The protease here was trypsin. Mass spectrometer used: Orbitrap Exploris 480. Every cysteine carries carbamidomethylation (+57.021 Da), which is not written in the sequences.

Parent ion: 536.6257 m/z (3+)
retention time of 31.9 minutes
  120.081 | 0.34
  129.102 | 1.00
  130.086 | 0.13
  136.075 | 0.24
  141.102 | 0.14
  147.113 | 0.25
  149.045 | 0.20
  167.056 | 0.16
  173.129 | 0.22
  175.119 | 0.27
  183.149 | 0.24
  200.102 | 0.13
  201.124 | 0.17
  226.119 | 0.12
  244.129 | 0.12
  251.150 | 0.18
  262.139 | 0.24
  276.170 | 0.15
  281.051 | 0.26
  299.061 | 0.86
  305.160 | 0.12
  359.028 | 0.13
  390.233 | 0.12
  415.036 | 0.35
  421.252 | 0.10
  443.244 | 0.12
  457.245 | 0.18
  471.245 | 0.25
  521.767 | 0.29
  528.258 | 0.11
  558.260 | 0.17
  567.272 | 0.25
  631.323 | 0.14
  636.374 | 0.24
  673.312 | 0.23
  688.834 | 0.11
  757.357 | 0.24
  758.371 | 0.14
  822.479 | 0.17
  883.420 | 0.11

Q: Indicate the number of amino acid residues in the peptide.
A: Its length is 14 residues.

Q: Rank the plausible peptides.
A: AQEKDTISVVFKN[Deamidated]K, very strong

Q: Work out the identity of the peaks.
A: y1 147.113, y2 262.139, y3 390.233, y5 636.374, y7 822.479, b2 200.102, b4 457.245, b6 673.312, y1-H2O 129.102, y1-NH3 130.086, y2-H2O 244.129, imm F 120.081

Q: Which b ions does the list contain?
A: b2, b4 and b6.

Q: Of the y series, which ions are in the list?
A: y1, y2, y3, y5 and y7.

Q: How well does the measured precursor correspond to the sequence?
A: A theoretical m/z of 536.6262 puts the error at -0.8 ppm.